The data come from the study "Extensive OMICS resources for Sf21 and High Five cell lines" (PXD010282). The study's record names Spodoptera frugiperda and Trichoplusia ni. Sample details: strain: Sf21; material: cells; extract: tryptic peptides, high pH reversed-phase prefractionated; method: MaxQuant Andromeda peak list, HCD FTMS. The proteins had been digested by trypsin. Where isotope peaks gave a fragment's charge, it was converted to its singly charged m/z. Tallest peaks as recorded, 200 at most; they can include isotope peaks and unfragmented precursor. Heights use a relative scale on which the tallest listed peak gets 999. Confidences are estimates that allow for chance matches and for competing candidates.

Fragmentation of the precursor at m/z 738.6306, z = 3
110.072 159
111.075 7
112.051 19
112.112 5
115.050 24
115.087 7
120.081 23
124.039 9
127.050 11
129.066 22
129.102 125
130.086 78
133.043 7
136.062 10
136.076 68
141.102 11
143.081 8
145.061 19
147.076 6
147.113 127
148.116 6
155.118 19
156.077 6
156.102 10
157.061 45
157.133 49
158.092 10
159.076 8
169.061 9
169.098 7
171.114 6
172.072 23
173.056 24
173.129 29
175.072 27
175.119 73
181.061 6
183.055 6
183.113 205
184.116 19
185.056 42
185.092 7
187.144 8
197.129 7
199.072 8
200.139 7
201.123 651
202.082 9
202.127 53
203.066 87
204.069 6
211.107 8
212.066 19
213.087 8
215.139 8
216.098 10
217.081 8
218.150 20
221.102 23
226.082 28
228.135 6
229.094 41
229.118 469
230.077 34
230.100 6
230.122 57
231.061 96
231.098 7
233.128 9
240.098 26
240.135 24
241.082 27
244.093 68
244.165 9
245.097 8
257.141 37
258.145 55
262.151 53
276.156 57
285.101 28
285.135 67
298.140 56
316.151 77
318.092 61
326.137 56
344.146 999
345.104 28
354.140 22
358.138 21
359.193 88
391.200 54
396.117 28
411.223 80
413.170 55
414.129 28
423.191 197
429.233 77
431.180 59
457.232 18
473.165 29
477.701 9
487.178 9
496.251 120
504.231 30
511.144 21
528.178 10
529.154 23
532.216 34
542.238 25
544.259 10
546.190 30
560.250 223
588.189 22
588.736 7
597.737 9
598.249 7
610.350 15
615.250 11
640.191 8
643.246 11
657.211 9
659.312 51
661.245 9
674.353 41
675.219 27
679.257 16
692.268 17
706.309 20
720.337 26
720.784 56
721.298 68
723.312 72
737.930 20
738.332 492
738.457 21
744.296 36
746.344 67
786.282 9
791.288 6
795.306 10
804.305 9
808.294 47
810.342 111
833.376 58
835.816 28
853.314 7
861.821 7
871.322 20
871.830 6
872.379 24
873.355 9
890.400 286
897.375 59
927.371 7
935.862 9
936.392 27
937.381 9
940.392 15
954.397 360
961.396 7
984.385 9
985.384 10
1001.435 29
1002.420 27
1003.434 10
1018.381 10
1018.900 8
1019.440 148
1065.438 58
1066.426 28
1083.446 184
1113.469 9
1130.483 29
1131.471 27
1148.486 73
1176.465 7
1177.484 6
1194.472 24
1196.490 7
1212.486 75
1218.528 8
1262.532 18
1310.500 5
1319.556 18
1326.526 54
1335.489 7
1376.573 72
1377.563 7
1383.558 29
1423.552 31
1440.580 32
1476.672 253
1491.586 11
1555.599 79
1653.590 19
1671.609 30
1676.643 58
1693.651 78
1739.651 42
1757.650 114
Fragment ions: immonium H 110.07 | immonium H iso1 111.08 | int(GG) 115.05 | int(GS-H2O) 127.05 | y1-H2O 129.10 | y1-NH3 130.09 | immonium Y 136.08 | int(GS) 145.06 | int(SS-CO) 147.08 | y1 147.11 | y1 iso1 148.12 | int(SS-H2O) 157.06 | int(GN) 172.07 | int(DG) 173.06 | int(SS) 175.07 | int(SD-H2O) 185.06 | a2 201.12 | a2 iso1 202.13 | int(SD) 203.07 | int(SD) iso1 204.07 | b2-H2O 211.11 | int(NE-CO) 216.10 | int(NE-H2O) 226.08 | int(GGN) 229.09 | b2 229.12 | int(DGG) 230.08 | b2 iso1 230.12 | int(DD) 231.06 | int(NE) 244.09 | int(NE) iso1 245.10 | y2-H2O 258.15 | y2 276.16 | int(HM(+15.99)) 285.10 | a3 316.15 | int(SDD) 318.09 | b3-H2O 326.14 | b3 344.15 | int(DDGG) 345.10 | int(GGNE) 358.14 | y3-CH4SO 359.19 | y3 423.19 | a4 429.23 | int(DDLS) 431.18 | b4 457.23 | y8++ 477.70 | y4-CH4SO 496.25 | y4-H2O 542.24 | b5 544.26 | y4 560.25 | y10-H2O++ 597.74 | y5-CH4SO 659.31 | y13++ 720.78 | y5 723.31 | y6-CH4SO 746.34 | y6 810.34 | y7-CH4SO 833.38 | y15++ 835.82 | y8-CH4SO 890.40 | y7 897.38 | y17-NH3++ 927.37 | y17++ 935.86 | y8-H2O 936.39 | y8-NH3 937.38 | y8 954.40 | b10-H2O 984.39 | b10-NH3 985.38 | y9-CH4SO 1019.44 | y9-H2O 1065.44 | y9-NH3 1066.43 | y9 1083.45 | y10-CH4SO 1148.49 | y10-H2O 1194.47 | y10 1212.49 | y11-CH4SO 1262.53 | y12-CH4SO 1319.56 | y11 1326.53 | y13-CH4SO 1376.57 | y12 1383.56 | y13-NH3 1423.55 | y13 1440.58 | b15 1491.59 | y14 1555.60 | y15-NH3 1653.59 | y16-CH4SO 1693.65 | y16-H2O 1739.65 | y16 1757.65
Peptide call: LDDLSDDGGNEEGSSYHM(+15.99)EK
Confidence in the match: high
Not ruled out: none in contention
PTMs: oxidation on M18
Elemental formula: C88H132N24O41S
Calculated monoisotopic mass: 2212.8703 Da
Order not shown by the fragments: L1-D2